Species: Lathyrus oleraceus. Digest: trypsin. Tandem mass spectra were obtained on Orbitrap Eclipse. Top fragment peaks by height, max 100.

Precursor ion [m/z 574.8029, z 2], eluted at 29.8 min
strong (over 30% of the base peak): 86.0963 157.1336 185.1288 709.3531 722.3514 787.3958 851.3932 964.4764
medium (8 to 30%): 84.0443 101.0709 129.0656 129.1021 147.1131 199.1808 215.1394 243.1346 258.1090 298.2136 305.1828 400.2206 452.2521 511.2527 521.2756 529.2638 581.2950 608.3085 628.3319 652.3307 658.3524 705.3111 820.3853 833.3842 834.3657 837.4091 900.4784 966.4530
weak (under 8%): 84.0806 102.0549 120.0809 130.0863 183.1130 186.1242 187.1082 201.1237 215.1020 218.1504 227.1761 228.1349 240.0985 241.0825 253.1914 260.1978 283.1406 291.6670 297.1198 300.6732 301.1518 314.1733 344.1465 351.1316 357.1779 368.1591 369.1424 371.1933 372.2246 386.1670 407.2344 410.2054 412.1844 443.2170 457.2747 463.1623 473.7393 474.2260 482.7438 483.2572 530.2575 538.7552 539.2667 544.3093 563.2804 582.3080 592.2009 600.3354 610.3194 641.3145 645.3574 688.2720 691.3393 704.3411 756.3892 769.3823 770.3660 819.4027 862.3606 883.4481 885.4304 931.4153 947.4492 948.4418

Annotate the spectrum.
147.1131: y1 +K
260.1978: y2 +I
407.2344: y3 +M[+15.9949]
521.2756: y4 +N
608.3085: y5 +S
722.3514: y6 +N
851.3932: y7 +E
964.4764: y8 +I
482.7438: y8++
185.1288: b2 +AL
298.2136: b3 +I
628.3319: b6 +ENS
129.1021: y1-H2O
130.0863: y1-NH3
457.2747: y4-CH4SO
544.3093: y5-CH4SO
658.3524: y6-CH4SO
704.3411: y6-H2O
787.3958: y7-CH4SO
833.3842: y7-H2O
834.3657: y7-NH3
900.4784: y8-CH4SO
947.4492: y8-NH3
473.7393: y8-H2O++
474.2260: y8-NH3++
610.3194: b6-H2O
157.1336: a2
600.3354: a6
199.1808: int(LI-CO)
215.1394: int(IE-CO)
227.1761: int(LI)
243.1346: int(IE)
357.1779: int(IEN)
463.1623: int(NSNM[+15.9949])
84.0443: immonium E-H2O
84.0806: immonium K-NH3
86.0963: immonium L/I
102.0549: immonium E

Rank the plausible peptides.
1) ALIENSNM[+15.9949]IK, near certain

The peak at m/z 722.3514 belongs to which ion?
m/z 722.3514: y6, the last 6 residues (NSNMIK), charge 1+.

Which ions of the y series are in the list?
y1, y2, y3, y4, y5, y6, y7 and y8.

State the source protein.
Homogentisate phytyltransferase 2 (KIW84_062457, A0A9D4W552, Pisum sativum), residues 120 to 129.